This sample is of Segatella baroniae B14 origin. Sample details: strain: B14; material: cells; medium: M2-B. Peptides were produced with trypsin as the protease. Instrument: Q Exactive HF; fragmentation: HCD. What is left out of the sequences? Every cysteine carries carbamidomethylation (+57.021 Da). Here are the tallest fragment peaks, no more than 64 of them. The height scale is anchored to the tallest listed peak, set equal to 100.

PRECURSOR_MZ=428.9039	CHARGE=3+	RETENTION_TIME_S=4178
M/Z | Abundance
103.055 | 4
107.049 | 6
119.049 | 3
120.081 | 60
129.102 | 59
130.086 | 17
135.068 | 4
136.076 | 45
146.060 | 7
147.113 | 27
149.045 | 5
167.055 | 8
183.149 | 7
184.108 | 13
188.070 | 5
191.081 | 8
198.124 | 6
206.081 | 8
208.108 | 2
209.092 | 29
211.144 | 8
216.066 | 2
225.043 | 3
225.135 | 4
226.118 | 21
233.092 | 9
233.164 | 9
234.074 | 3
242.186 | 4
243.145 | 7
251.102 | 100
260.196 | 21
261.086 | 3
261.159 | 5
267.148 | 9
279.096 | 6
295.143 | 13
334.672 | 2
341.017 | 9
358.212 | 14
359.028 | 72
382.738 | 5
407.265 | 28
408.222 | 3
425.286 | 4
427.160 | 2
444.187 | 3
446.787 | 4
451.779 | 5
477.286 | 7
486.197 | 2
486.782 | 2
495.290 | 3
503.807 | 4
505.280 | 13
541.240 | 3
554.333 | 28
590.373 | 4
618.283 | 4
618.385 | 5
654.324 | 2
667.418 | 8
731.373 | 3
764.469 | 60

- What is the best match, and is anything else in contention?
  DYNKPLFFLK [secure]

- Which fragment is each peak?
  251.102: a2+
120.081: imm(F)
764.469: y6+
129.102: y1-H2O+
136.076: imm(Y)
554.333: y4+
407.265: y3+
147.113: y1+
260.196: y2+
130.086: y1-NH3+
358.212: internal-PLF
505.280: internal-PLFF
295.143: internal-FF
267.148: internal-FF-CO
233.164: internal-LF-CO
667.418: y5+
211.144: internal-PL
243.145: internal-NK
183.149: internal-PL-CO
279.096: b2+
382.738: y6++
261.159: internal-LF
242.186: y2-H2O+
618.283: b5+
446.787: y7++
503.807: y8++
731.373: b6+
261.086: b2-H2O+
495.290: y8-NH3++

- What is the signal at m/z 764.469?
  At m/z 764.469: y6+, corresponding to the last 6 residues (PLFFLK), charge 1+.

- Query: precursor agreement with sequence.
  The deviation from the calculated m/z of 428.9044 is -1.2 ppm.